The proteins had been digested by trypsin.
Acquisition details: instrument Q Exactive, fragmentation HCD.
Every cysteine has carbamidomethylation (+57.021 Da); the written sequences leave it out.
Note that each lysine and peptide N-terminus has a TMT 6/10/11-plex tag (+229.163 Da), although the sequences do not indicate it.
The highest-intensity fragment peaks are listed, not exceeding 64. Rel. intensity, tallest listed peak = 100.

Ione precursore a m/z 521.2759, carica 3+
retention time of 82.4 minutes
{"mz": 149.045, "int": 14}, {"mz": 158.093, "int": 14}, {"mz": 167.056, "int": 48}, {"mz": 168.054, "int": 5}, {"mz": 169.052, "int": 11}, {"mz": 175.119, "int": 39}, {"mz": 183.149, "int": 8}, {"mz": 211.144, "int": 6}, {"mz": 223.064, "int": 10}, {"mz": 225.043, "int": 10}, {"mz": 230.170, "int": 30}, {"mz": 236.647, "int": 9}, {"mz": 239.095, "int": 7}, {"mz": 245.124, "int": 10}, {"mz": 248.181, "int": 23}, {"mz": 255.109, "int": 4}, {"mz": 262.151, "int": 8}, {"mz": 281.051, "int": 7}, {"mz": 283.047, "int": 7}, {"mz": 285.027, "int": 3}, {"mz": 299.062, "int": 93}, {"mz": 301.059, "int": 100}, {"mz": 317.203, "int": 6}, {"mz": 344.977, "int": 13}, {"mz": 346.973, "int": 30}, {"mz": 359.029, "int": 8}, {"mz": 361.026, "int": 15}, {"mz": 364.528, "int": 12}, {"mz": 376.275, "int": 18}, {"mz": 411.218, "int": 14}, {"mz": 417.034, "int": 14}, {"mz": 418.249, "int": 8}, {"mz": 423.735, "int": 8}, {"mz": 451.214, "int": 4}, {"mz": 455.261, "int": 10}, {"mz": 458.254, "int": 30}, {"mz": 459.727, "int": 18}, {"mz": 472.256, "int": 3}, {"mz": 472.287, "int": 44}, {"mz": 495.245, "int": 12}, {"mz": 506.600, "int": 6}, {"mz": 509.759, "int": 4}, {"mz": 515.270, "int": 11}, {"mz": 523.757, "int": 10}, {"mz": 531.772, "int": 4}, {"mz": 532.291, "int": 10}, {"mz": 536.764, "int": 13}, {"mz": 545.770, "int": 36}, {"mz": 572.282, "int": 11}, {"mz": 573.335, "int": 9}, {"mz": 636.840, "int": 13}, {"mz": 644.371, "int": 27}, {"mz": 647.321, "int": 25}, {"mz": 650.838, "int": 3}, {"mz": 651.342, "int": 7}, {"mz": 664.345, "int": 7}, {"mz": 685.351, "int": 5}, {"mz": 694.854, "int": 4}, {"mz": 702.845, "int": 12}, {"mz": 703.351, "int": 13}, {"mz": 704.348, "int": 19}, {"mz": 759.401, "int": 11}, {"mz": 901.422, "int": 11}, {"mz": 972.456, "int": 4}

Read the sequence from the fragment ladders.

The neutral mass of the precursor (m/z 521.2759, 3+) is 1560.806 Da.

With water plus a proton (19.018) as the starting point, the y ladder from the C-terminus reads:
y1 175.119: +156.101 = R
y2 262.151: +87.032 = S
y4 472.287: +210.136 = tentatively L/I + P, order unknown
y5 573.335: +101.048 = T
y6 644.371: +71.036 = A
y7 759.401: +115.030 = D
From the final y ion to the whole peptide (MH+): 802.41 = an unread stretch

b ions in order from the N-terminus, measured from a proton (1.007):
b1 317.203: +316.196 = S with the terminal +229.16
b2 418.249: +101.046 = T
b3 532.291: +114.042 = N
b4 647.321: +115.030 = D

Between the cleavages of b 647.321 and y 759.401, by the precursor mass: 156.10 = R

Sequence with mass gaps: STNDRDAT[210.136]SR.

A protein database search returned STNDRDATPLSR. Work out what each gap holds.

210.136: PL, 210.137 by calculation
Whole peptide: calculated 1560.806 Da, measured 1560.806.

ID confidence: very high
Labelled peaks:
y_4: 472.287
y_1: 175.119
b_8 2+: 545.770
cleaved tag: 230.170
y_8 2+: 458.254
y_6: 644.371
b_4: 647.321
b_6 2+: 459.727
y_1-NH3: 158.093
b_8-H2O 2+: 536.764
b_7 2+: 495.245
y_7: 759.401
precursor-H2O 3+: 515.270
b_6-NH3: 901.422
y_4-NH3: 455.261
b_3: 532.291
y_2-NH3: 245.124
y_4 2+: 236.647
y_5: 573.335
b_2: 418.249
y_2: 262.151
b_1: 317.203
b_11-H2O 2+: 685.351
b_6-NH3 2+: 451.214
b_7-NH3: 972.456
b_10 2+: 650.838